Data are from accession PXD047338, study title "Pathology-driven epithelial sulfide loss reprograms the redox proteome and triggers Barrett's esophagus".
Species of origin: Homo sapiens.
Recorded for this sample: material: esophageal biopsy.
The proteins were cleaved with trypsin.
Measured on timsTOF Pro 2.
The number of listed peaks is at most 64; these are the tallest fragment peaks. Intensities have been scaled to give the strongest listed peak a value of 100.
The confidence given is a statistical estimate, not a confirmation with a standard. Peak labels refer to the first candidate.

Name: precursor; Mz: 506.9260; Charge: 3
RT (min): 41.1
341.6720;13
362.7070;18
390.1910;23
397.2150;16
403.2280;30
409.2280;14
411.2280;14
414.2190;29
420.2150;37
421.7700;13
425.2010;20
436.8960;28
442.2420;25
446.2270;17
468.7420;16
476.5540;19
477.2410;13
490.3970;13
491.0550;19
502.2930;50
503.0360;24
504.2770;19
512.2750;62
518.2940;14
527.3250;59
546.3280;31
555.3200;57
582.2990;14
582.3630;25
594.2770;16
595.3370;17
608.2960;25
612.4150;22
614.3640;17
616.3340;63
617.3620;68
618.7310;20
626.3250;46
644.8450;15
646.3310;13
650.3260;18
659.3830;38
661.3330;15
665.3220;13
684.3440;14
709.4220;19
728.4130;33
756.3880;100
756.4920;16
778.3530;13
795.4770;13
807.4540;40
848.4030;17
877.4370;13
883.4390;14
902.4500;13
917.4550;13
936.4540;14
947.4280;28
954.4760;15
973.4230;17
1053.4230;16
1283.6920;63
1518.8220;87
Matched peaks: y3+ at 403.2280; y4+ at 502.2930; y5+ at 616.3340; b4+ at 442.2420; b5+ at 555.3200; b7+ at 756.3880; y8-NH3+ at 947.4280; a5+ at 527.3250
Peptide matches:
1) DRVALSNM(ox)NVIDR	0.99
Modifications: oxidation on M8; Theoretical neutral mass: 1517.7620 Da; Cleavages seen: 6 of 12; Measured neutral mass: 1517.756 Da; Residues the ladder does not order: D1-A4, S6-N7, I11-R13